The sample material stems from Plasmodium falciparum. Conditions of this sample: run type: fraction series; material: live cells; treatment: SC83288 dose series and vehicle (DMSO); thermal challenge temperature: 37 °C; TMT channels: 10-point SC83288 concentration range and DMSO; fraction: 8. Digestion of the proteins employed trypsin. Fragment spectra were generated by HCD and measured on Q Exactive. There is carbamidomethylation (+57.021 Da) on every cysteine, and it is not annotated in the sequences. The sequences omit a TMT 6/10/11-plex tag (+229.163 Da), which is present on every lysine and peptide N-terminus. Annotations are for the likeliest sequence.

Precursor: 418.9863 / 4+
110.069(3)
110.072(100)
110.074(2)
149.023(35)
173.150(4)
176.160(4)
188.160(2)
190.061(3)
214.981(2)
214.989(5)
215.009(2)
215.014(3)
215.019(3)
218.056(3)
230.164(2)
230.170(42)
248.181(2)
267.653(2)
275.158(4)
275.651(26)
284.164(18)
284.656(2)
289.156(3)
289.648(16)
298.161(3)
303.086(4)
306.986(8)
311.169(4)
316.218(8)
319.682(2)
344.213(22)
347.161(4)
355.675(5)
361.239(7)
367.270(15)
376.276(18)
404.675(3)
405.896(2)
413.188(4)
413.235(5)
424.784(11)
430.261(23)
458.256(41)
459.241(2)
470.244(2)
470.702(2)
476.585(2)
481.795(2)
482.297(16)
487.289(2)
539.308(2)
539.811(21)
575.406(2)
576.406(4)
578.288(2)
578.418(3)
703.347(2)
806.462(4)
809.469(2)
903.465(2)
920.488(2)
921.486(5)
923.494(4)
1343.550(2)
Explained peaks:
ion	m/z
y1	376.276
y2^2	367.270
y3^2	424.784
y4^2	482.297
y5^2	539.811
y6^3	405.896
b1	344.213
b2	458.256
b3^2	298.161
b4^2	355.675
b5^2	413.188
b6^2	470.702
b3-17	578.288
b3-18^2	289.156
b3-17^2	289.648
b4-17^2	347.161
b5-17^2	404.675
a1	316.218
a2	430.261
int. DDDK	703.347
imm(H)	110.072
intact tag	230.170
Peptide candidates:
- NNHDDDKK (98%)
Mods: only the fixed ones
Formula: C62[13C]12H120N17[15N]3O23
Calculated monoisotopic mass: 1671.9149 Da
Precursor error: +0.7 ppm
Share of listed intensity explained: 64%
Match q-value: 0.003
Order not shown by the fragments: none